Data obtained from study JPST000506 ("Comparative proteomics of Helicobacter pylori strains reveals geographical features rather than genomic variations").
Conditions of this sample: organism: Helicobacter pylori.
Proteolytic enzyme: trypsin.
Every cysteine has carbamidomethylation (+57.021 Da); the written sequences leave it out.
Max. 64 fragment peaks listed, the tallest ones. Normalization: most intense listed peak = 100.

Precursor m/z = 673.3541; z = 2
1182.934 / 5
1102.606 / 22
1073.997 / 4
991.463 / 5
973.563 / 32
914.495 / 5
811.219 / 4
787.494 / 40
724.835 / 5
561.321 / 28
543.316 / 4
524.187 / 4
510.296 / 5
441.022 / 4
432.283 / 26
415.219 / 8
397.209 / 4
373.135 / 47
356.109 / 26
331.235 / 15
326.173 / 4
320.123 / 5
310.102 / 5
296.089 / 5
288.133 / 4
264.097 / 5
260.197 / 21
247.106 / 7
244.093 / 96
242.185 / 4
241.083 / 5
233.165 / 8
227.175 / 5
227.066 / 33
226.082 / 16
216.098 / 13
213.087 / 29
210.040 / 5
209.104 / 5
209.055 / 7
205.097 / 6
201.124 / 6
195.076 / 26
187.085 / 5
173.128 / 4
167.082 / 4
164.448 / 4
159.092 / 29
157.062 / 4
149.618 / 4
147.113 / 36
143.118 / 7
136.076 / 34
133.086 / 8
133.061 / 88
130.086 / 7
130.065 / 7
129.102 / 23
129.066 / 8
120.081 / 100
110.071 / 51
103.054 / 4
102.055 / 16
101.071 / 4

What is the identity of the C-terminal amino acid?
Residue: lysine (K).

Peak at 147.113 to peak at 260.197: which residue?
Taking the difference yields 113.084, in agreement with leucine or isoleucine (L/I), residue mass 113.084.

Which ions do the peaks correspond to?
[(147.113, "y1"), (260.197, "y2"), (331.235, "y3"), (432.283, "y4"), (561.321, "y5"), (787.494, "y7"), (973.563, "y8"), (1102.606, "y9"), (244.093, "b2"), (373.135, "b3"), (129.102, "y1-H2O"), (130.086, "y1-NH3"), (242.185, "y2-H2O"), (543.316, "y5-H2O"), (226.082, "b2-H2O"), (227.066, "b2-NH3"), (356.109, "b3-NH3"), (216.098, "a2"), (227.175, "internal-LL"), (415.219, "internal-LETA"), (101.071, "Q immonium"), (102.055, "E immonium"), (159.092, "W immonium")]

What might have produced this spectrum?
DQEWLLETALK, 99%

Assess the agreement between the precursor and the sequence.
We calculate m/z 673.3535, so the error is +0.8 ppm.